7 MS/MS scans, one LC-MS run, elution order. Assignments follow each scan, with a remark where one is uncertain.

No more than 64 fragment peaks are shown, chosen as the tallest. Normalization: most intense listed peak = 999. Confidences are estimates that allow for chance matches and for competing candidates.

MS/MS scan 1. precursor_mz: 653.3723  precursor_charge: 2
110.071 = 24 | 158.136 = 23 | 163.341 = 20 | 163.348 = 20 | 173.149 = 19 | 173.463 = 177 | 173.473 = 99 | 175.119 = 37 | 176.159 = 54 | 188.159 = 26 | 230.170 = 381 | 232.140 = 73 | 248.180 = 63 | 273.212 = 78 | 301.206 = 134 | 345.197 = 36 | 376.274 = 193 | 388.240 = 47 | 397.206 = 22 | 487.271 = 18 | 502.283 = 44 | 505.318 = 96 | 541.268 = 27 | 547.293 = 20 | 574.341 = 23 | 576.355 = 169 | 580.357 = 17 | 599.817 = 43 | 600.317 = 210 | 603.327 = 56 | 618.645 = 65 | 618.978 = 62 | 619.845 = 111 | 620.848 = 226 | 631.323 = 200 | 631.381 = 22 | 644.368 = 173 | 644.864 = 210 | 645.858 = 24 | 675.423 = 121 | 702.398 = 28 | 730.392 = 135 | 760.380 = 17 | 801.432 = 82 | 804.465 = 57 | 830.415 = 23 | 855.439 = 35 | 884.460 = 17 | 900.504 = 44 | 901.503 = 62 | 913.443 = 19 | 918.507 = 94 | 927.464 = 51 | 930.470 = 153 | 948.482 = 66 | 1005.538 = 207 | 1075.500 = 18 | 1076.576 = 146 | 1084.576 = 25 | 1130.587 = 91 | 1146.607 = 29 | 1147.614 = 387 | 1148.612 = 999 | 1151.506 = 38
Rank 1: (tmt)-ASNEVAEK(tmt)
Estimated confidence: almost certain, 99%
Modifications: a TMT 6/10/11-plex tag on the N-terminus and a TMT 6/10/11-plex tag on K8
Precursor error: -3.2 ppm
Matched intensity: 43%
Cleavages seen: 7 of 7
Protein: Glutathione S-transferase-like protein (CTHT_0066360, G0SGH6)
Assigned peaks:
110.071 = 24 (unknown) | 158.136 = 23 (unknown) | 163.341 = 20 (unknown) | 163.348 = 20 (unknown) | 173.149 = 19 (unknown) | 173.463 = 177 (unknown) | 173.473 = 99 (unknown) | 175.119 = 37 (unknown) | 176.159 = 54 (unknown) | 188.159 = 26 (unknown) | 230.170 = 381 (whole tag) | 232.140 = 73 (unknown) | 248.180 = 63 (unknown) | 273.212 = 78 (a1) | 301.206 = 134 (b1) | 345.197 = 36 (unknown) | 376.274 = 193 (y1) | 388.240 = 47 (b2) | 397.206 = 22 (unknown) | 487.271 = 18 (unknown) | 502.283 = 44 (b3) | 505.318 = 96 (y2) | 541.268 = 27 (unknown) | 547.293 = 20 (unknown) | 574.341 = 23 (unknown) | 576.355 = 169 (y3) | 580.357 = 17 (unknown) | 599.817 = 43 (unknown) | 600.317 = 210 (unknown) | 603.327 = 56 (a4) | 618.645 = 65 (unknown) | 618.978 = 62 (unknown) | 619.845 = 111 (unknown) | 620.848 = 226 (unknown) | 631.323 = 200 (b4) | 631.381 = 22 (unknown) | 644.368 = 173 (prec-H2O++) | 644.864 = 210 (prec-NH3++) | 645.858 = 24 (unknown) | 675.423 = 121 (y4) | 702.398 = 28 (a5) | 730.392 = 135 (b5) | 760.380 = 17 (unknown) | 801.432 = 82 (b6) | 804.465 = 57 (y5) | 830.415 = 23 (unknown) | 855.439 = 35 (unknown) | 884.460 = 17 (unknown) | 900.504 = 44 (y6-H2O) | 901.503 = 62 (unknown) | 913.443 = 19 (b7-NH3) | 918.507 = 94 (y6) | 927.464 = 51 (unknown) | 930.470 = 153 (b7) | 948.482 = 66 (unknown) | 1005.538 = 207 (y7) | 1075.500 = 18 (unknown) | 1076.576 = 146 (unknown) | 1084.576 = 25 (unknown) | 1130.587 = 91 (unknown) | 1146.607 = 29 (unknown) | 1147.614 = 387 (unknown) | 1148.612 = 999 (unknown) | 1151.506 = 38 (unknown)

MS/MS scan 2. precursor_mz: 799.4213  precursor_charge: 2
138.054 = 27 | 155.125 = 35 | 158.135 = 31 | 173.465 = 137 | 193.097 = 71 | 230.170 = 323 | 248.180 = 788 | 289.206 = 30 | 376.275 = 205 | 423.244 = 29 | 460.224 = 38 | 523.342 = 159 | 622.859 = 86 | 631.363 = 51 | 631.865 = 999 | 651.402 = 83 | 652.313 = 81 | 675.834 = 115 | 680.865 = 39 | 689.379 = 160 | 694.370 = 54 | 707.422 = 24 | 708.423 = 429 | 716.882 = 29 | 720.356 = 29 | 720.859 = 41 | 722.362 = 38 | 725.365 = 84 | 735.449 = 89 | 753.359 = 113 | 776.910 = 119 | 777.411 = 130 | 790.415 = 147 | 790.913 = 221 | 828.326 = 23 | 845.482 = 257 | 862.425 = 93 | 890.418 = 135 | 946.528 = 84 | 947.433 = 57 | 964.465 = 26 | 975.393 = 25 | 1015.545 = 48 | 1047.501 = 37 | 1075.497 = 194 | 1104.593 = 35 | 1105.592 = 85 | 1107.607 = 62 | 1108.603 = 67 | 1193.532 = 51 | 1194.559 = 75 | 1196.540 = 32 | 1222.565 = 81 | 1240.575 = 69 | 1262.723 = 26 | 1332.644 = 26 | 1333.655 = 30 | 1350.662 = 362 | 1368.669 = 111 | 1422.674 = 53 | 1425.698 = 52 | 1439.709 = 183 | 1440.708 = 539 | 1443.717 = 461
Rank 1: (tmt)-YD(cam)STHGQFK(tmt)
Estimated confidence: more likely than not, 75%
Assigned peaks:
138.054 = 27 (unknown) | 155.125 = 35 (unknown) | 158.135 = 31 (unknown) | 173.465 = 137 (unknown) | 193.097 = 71 (unknown) | 230.170 = 323 (whole tag) | 248.180 = 788 (unknown) | 289.206 = 30 (unknown) | 376.275 = 205 (y1) | 423.244 = 29 (y5++) | 460.224 = 38 (unknown) | 523.342 = 159 (y2) | 622.859 = 86 (unknown) | 631.363 = 51 (unknown) | 631.865 = 999 (unknown) | 651.402 = 83 (y3) | 652.313 = 81 (b3) | 675.834 = 115 (unknown) | 680.865 = 39 (unknown) | 689.379 = 160 (unknown) | 694.370 = 54 (unknown) | 707.422 = 24 (unknown) | 708.423 = 429 (y4) | 716.882 = 29 (unknown) | 720.356 = 29 (unknown) | 720.859 = 41 (unknown) | 722.362 = 38 (unknown) | 725.365 = 84 (a4) | 735.449 = 89 (unknown) | 753.359 = 113 (b4) | 776.910 = 119 (unknown) | 777.411 = 130 (unknown) | 790.415 = 147 (prec-H2O++) | 790.913 = 221 (prec-NH3++) | 828.326 = 23 (unknown) | 845.482 = 257 (y5) | 862.425 = 93 (a5) | 890.418 = 135 (b5) | 946.528 = 84 (y6) | 947.433 = 57 (b6) | 964.465 = 26 (unknown) | 975.393 = 25 (unknown) | 1015.545 = 48 (y7-H2O) | 1047.501 = 37 (a7) | 1075.497 = 194 (b7) | 1104.593 = 35 (unknown) | 1105.592 = 85 (unknown) | 1107.607 = 62 (unknown) | 1108.603 = 67 (unknown) | 1193.532 = 51 (unknown) | 1194.559 = 75 (unknown) | 1196.540 = 32 (unknown) | 1222.565 = 81 (b8) | 1240.575 = 69 (unknown) | 1262.723 = 26 (unknown) | 1332.644 = 26 (unknown) | 1333.655 = 30 (unknown) | 1350.662 = 362 (unknown) | 1368.669 = 111 (unknown) | 1422.674 = 53 (unknown) | 1425.698 = 52 (unknown) | 1439.709 = 183 (unknown) | 1440.708 = 539 (unknown) | 1443.717 = 461 (unknown)

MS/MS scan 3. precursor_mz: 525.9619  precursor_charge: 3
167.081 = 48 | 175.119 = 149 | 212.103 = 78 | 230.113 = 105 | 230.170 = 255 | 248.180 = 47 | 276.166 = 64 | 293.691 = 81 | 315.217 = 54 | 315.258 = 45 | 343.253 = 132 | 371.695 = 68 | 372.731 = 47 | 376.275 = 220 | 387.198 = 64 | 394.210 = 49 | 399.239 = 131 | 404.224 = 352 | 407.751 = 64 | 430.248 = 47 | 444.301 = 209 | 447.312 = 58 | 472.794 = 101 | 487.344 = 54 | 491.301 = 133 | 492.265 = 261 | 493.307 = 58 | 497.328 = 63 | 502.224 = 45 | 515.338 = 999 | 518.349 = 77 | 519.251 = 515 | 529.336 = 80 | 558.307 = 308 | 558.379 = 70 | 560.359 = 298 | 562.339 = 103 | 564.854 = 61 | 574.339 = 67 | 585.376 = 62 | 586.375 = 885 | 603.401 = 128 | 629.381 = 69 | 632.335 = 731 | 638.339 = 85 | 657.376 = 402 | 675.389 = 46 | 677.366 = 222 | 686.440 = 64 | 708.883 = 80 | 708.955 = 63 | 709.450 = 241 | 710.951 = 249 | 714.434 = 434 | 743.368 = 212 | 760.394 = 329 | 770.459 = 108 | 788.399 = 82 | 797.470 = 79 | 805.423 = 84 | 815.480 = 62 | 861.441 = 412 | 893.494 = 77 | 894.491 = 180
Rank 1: (tmt)-ITAAQTQLDQTR selected as M+1
Estimated confidence: almost certain, 99%
Modifications: a TMT 6/10/11-plex tag on the N-terminus
Matched intensity: 59%
Cleavages seen: 11 of 11
Protein: Endoplasmic reticulum junction formation protein lunapark (CTHT_0011300, G0S0U8)
Assigned peaks:
167.081 = 48 (unknown) | 175.119 = 149 (y1) | 212.103 = 78 (int(QT-H2O)) | 230.113 = 105 (int(QT)) | 230.170 = 255 (whole tag) | 248.180 = 47 (unknown) | 276.166 = 64 (y2) | 293.691 = 81 (unknown) | 315.217 = 54 (unknown) | 315.258 = 45 (a1) | 343.253 = 132 (b1) | 371.695 = 68 (y6-H2O++) | 372.731 = 47 (unknown) | 376.275 = 220 (unknown) | 387.198 = 64 (y3-NH3) | 394.210 = 49 (unknown) | 399.239 = 131 (unknown) | 404.224 = 352 (y3) | 407.751 = 64 (unknown) | 430.248 = 47 (unknown) | 444.301 = 209 (b2) | 447.312 = 58 (unknown) | 472.794 = 101 (unknown) | 487.344 = 54 (a3) | 491.301 = 133 (unknown) | 492.265 = 261 (unknown) | 493.307 = 58 (unknown) | 497.328 = 63 (b3-H2O) | 502.224 = 45 (y4-NH3) | 515.338 = 999 (b3) | 518.349 = 77 (unknown) | 519.251 = 515 (y4) | 529.336 = 80 (unknown) | 558.307 = 308 (unknown) | 558.379 = 70 (a4) | 560.359 = 298 (unknown) | 562.339 = 103 (unknown) | 564.854 = 61 (unknown) | 574.339 = 67 (unknown) | 585.376 = 62 (unknown) | 586.375 = 885 (b4) | 603.401 = 128 (unknown) | 629.381 = 69 (unknown) | 632.335 = 731 (y5) | 638.339 = 85 (unknown) | 657.376 = 402 (unknown) | 675.389 = 46 (unknown) | 677.366 = 222 (unknown) | 686.440 = 64 (a5) | 708.883 = 80 (unknown) | 708.955 = 63 (unknown) | 709.450 = 241 (unknown) | 710.951 = 249 (unknown) | 714.434 = 434 (b5) | 743.368 = 212 (y6-NH3) | 760.394 = 329 (y6) | 770.459 = 108 (unknown) | 788.399 = 82 (unknown) | 797.470 = 79 (b6-H2O) | 805.423 = 84 (unknown) | 815.480 = 62 (b6) | 861.441 = 412 (y7) | 893.494 = 77 (unknown) | 894.491 = 180 (unknown)

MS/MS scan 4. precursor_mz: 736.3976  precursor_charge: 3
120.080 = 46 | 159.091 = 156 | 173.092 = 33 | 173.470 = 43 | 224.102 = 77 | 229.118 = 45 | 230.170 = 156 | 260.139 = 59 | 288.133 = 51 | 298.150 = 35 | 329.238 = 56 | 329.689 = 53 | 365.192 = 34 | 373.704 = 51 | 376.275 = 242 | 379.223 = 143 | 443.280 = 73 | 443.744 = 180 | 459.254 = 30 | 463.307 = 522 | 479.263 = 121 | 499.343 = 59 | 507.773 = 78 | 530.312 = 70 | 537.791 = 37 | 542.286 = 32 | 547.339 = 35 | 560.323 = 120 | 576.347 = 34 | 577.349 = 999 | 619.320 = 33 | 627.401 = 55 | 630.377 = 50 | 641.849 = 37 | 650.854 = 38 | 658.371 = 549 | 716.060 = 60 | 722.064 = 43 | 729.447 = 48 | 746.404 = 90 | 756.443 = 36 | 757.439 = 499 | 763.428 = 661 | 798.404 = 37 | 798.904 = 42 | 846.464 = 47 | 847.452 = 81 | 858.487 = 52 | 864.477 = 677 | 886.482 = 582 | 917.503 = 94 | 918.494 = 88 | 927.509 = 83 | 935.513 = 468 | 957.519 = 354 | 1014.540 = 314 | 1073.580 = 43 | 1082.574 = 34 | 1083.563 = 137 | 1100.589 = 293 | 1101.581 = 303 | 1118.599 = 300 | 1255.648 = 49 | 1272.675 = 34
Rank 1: (tmt)-LGEEDLQSREAWWK(tmt) selected as M+2
Estimated confidence: less likely, 30%
Assigned peaks:
120.080 = 46 (unknown) | 159.091 = 156 (immonium W) | 173.092 = 33 (unknown) | 173.470 = 43 (unknown) | 224.102 = 77 (unknown) | 229.118 = 45 (unknown) | 230.170 = 156 (unknown) | 260.139 = 59 (unknown) | 288.133 = 51 (unknown) | 298.150 = 35 (unknown) | 329.238 = 56 (unknown) | 329.689 = 53 (unknown) | 365.192 = 34 (unknown) | 373.704 = 51 (unknown) | 376.275 = 242 (y1) | 379.223 = 143 (unknown) | 443.280 = 73 (unknown) | 443.744 = 180 (unknown) | 459.254 = 30 (unknown) | 463.307 = 522 (unknown) | 479.263 = 121 (unknown) | 499.343 = 59 (unknown) | 507.773 = 78 (unknown) | 530.312 = 70 (unknown) | 537.791 = 37 (unknown) | 542.286 = 32 (unknown) | 547.339 = 35 (unknown) | 560.323 = 120 (unknown) | 576.347 = 34 (unknown) | 577.349 = 999 (unknown) | 619.320 = 33 (unknown) | 627.401 = 55 (unknown) | 630.377 = 50 (a4) | 641.849 = 37 (unknown) | 650.854 = 38 (unknown) | 658.371 = 549 (b4) | 716.060 = 60 (unknown) | 722.064 = 43 (unknown) | 729.447 = 48 (unknown) | 746.404 = 90 (unknown) | 756.443 = 36 (unknown) | 757.439 = 499 (unknown) | 763.428 = 661 (unknown) | 798.404 = 37 (unknown) | 798.904 = 42 (unknown) | 846.464 = 47 (unknown) | 847.452 = 81 (unknown) | 858.487 = 52 (a6) | 864.477 = 677 (unknown) | 886.482 = 582 (b6) | 917.503 = 94 (unknown) | 918.494 = 88 (unknown) | 927.509 = 83 (unknown) | 935.513 = 468 (unknown) | 957.519 = 354 (unknown) | 1014.540 = 314 (b7) | 1073.580 = 43 (a8) | 1082.574 = 34 (unknown) | 1083.563 = 137 (b8-H2O) | 1100.589 = 293 (unknown) | 1101.581 = 303 (b8) | 1118.599 = 300 (unknown) | 1255.648 = 49 (unknown) | 1272.675 = 34 (unknown)

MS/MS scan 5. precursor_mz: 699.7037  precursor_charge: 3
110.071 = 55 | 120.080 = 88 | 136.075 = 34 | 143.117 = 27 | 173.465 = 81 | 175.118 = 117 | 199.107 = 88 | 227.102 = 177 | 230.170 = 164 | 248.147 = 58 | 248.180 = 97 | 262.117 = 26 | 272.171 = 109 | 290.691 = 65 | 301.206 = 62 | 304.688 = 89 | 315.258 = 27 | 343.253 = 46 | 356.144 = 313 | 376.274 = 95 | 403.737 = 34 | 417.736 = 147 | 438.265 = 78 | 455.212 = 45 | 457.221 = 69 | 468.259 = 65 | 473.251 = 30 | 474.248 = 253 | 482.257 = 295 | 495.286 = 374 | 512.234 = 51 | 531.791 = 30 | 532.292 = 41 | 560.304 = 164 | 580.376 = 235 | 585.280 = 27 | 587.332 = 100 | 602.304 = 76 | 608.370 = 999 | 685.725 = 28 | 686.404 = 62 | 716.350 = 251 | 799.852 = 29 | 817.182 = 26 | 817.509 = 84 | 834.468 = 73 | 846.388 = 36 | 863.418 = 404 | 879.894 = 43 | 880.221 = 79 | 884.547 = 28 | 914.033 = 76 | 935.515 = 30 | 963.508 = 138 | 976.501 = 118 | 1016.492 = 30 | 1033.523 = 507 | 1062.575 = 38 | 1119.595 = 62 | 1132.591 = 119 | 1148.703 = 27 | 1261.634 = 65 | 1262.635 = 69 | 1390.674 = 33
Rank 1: (tmt)-AHGLPEEVGLFNQPMAR selected as M+2
Estimated confidence: almost certain, 99%
Modifications: a TMT 6/10/11-plex tag on the N-terminus
Matched intensity: 83%
Cleavages seen: 14 of 16
Protein: Uncharacterized protein (CTHT_0002860, G0RZG3)
Assigned peaks:
110.071 = 55 (immonium H) | 120.080 = 88 (immonium F) | 136.075 = 34 (unknown) | 143.117 = 27 (unknown) | 173.465 = 81 (unknown) | 175.118 = 117 (y1) | 199.107 = 88 (int(PE-CO)) | 227.102 = 177 (int(PE)) | 230.170 = 164 (whole tag) | 248.147 = 58 (b3++) | 248.180 = 97 (unknown) | 262.117 = 26 (int(FN)) | 272.171 = 109 (unknown) | 290.691 = 65 (unknown) | 301.206 = 62 (b1) | 304.688 = 89 (b4++) | 315.258 = 27 (unknown) | 343.253 = 46 (unknown) | 356.144 = 313 (int(PEE)) | 376.274 = 95 (unknown) | 403.737 = 34 (unknown) | 417.736 = 147 (b6++) | 438.265 = 78 (b2) | 455.212 = 45 (int(PEEV)) | 457.221 = 69 (y4-NH3) | 468.259 = 65 (unknown) | 473.251 = 30 (b7-H2O++) | 474.248 = 253 (y4) | 482.257 = 295 (b7++) | 495.286 = 374 (b3) | 512.234 = 51 (int(PEEVG)) | 531.791 = 30 (b8++) | 532.292 = 41 (b8++ isotope) | 560.304 = 164 (b9++) | 580.376 = 235 (a4) | 585.280 = 27 (y5-NH3) | 587.332 = 100 (unknown) | 602.304 = 76 (y5) | 608.370 = 999 (b4) | 685.725 = 28 (unknown) | 686.404 = 62 (unknown) | 716.350 = 251 (y6) | 799.852 = 29 (unknown) | 817.182 = 26 (unknown) | 817.509 = 84 (unknown) | 834.468 = 73 (b6) | 846.388 = 36 (y7-NH3) | 863.418 = 404 (y7) | 879.894 = 43 (unknown) | 880.221 = 79 (unknown) | 884.547 = 28 (unknown) | 914.033 = 76 (unknown) | 935.515 = 30 (a7) | 963.508 = 138 (b7) | 976.501 = 118 (y8) | 1016.492 = 30 (y9-NH3) | 1033.523 = 507 (y9) | 1062.575 = 38 (b8) | 1119.595 = 62 (b9) | 1132.591 = 119 (y10) | 1148.703 = 27 (unknown) | 1261.634 = 65 (y11) | 1262.635 = 69 (y11 isotope) | 1390.674 = 33 (y12)

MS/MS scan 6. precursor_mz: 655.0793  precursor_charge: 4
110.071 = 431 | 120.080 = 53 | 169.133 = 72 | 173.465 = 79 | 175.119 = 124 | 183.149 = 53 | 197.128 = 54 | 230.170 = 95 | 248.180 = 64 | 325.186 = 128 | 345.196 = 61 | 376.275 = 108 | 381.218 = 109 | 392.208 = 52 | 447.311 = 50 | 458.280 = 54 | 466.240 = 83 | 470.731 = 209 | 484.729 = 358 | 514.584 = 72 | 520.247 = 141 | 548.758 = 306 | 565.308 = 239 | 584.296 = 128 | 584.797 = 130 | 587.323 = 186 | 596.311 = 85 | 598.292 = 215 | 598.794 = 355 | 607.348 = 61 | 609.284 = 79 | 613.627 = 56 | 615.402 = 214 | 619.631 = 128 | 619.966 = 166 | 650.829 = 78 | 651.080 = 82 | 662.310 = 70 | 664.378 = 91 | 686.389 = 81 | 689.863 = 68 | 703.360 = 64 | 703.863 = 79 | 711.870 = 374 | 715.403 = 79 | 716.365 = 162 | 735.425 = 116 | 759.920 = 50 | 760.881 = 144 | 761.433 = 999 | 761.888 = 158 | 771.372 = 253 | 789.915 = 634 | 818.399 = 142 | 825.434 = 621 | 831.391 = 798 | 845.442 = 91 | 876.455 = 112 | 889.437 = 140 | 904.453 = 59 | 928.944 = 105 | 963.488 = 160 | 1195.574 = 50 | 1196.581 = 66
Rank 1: no confident match

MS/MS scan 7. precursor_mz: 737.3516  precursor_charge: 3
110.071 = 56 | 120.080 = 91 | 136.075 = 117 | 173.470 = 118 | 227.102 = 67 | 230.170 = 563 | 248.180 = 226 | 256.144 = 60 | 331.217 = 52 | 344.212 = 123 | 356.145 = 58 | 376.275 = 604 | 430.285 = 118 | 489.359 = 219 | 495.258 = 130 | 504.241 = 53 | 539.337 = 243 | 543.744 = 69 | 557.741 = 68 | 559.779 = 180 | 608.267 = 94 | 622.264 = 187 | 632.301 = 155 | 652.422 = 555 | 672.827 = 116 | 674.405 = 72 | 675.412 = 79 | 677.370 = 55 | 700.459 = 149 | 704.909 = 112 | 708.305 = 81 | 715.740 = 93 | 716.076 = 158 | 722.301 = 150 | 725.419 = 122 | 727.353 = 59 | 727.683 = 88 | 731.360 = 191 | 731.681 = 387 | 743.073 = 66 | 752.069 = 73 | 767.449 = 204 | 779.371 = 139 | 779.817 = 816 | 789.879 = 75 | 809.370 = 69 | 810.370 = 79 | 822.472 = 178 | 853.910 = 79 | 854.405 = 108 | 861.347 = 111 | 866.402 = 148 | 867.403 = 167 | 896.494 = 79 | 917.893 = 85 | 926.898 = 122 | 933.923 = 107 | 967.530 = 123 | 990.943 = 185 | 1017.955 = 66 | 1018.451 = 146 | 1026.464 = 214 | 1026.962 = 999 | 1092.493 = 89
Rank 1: (tmt)-NC(cam)GAFSPEEAEDYLK(tmt) and a sodium ion in place of a proton (+21.982 Da), position not fixed by the fragments
Estimated confidence: highly likely, 90%
Protein: ATP citrate synthase (CTHT_0015950, G0S246)
Assigned peaks:
110.071 = 56 (unknown) | 120.080 = 91 (immonium F) | 136.075 = 117 (immonium Y) | 173.470 = 118 (unknown) | 227.102 = 67 (unknown) | 230.170 = 563 (whole tag) | 248.180 = 226 (unknown) | 256.144 = 60 (unknown) | 331.217 = 52 (unknown) | 344.212 = 123 (b1) | 356.145 = 58 (unknown) | 376.275 = 604 (y1) | 430.285 = 118 (unknown) | 489.359 = 219 (y2) | 495.258 = 130 (unknown) | 504.241 = 53 (b2) | 539.337 = 243 (unknown) | 543.744 = 69 (unknown) | 557.741 = 68 (unknown) | 559.779 = 180 (y7++) | 608.267 = 94 (unknown) | 622.264 = 187 (unknown) | 632.301 = 155 (b4) | 652.422 = 555 (y3) | 672.827 = 116 (y9++) | 674.405 = 72 (unknown) | 675.412 = 79 (unknown) | 677.370 = 55 (unknown) | 700.459 = 149 (unknown) | 704.909 = 112 (unknown) | 708.305 = 81 (unknown) | 715.740 = 93 (unknown) | 716.076 = 158 (unknown) | 722.301 = 150 (unknown) | 725.419 = 122 (unknown) | 727.353 = 59 (unknown) | 727.683 = 88 (unknown) | 731.360 = 191 (unknown) | 731.681 = 387 (prec-NH3+++) | 743.073 = 66 (unknown) | 752.069 = 73 (unknown) | 767.449 = 204 (y4) | 779.371 = 139 (b5) | 779.817 = 816 (unknown) | 789.879 = 75 (y11++) | 809.370 = 69 (unknown) | 810.370 = 79 (unknown) | 822.472 = 178 (unknown) | 853.910 = 79 (y13++) | 854.405 = 108 (y13++ isotope) | 861.347 = 111 (unknown) | 866.402 = 148 (b6) | 867.403 = 167 (unknown) | 896.494 = 79 (y5) | 917.893 = 85 (unknown) | 926.898 = 122 (unknown) | 933.923 = 107 (y14++) | 967.530 = 123 (y6) | 990.943 = 185 (unknown) | 1017.955 = 66 (unknown) | 1018.451 = 146 (unknown) | 1026.464 = 214 (unknown) | 1026.962 = 999 (unknown) | 1092.493 = 89 (b8)

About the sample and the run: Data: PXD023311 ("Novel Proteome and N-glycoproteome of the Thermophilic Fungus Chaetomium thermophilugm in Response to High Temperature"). In terms of species, the sample is from Thermochaetoides thermophila. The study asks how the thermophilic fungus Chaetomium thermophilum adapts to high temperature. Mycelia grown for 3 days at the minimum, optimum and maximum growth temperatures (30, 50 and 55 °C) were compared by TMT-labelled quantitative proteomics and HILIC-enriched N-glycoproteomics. Recorded for this sample: strain: CGMCC 3.17990; material: mycelium; medium: CCM medium; time: 3 days growth; temperature: 30, 50 and 55 °C mixed in one TMT set; fraction: 5. Digestion: trypsin. For these measurements the instrument was Q Exactive Plus and fragmentation was done by HCD.